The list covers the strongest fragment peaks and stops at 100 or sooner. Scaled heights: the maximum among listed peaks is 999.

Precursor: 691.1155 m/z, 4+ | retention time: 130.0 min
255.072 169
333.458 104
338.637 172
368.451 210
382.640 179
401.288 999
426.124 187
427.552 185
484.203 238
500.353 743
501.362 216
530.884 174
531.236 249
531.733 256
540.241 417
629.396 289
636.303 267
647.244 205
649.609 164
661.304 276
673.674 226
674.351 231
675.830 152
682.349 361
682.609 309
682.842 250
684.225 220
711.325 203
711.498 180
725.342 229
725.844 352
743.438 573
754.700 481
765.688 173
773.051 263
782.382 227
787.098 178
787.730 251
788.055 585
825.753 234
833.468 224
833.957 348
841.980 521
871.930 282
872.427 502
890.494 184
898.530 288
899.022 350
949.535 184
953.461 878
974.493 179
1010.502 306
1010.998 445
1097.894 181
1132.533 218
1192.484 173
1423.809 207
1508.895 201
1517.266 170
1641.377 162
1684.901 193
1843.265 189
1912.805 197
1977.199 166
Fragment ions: 401.288 y3 | 500.353 y4 | 629.396 y5 | 743.438 y6 | 841.980 y14^2+ | 898.530 y15^2+ | 540.241 b9^2+ | 725.342 b12^2+ | 871.930 b15^2+ | 953.461 b16^2+ | 673.674 b17^3+ | 754.700 b19^3+ | 787.730 b20^3+ | 833.468 y14-17^2+ | 531.236 b9-18^2+ | 531.733 b9-17^2+ | 725.844 b12^2+ isotope | 872.427 b15^2+ isotope
Top hit: SNRNDDYTLS[+27.9949]VRPPVYLNEVILR, 40%

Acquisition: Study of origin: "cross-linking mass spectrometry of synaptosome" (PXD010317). Species sampled: Mus musculus. Experimental condition: run type: fraction series; strain: C57BL/6; material: cerebellum; extract: synaptosome fraction; treatment: DSSO cross-linking; fraction: SCX fraction 19. Enzyme: trypsin. Instrument = LTQ Orbitrap Elite; fragmentation = CID.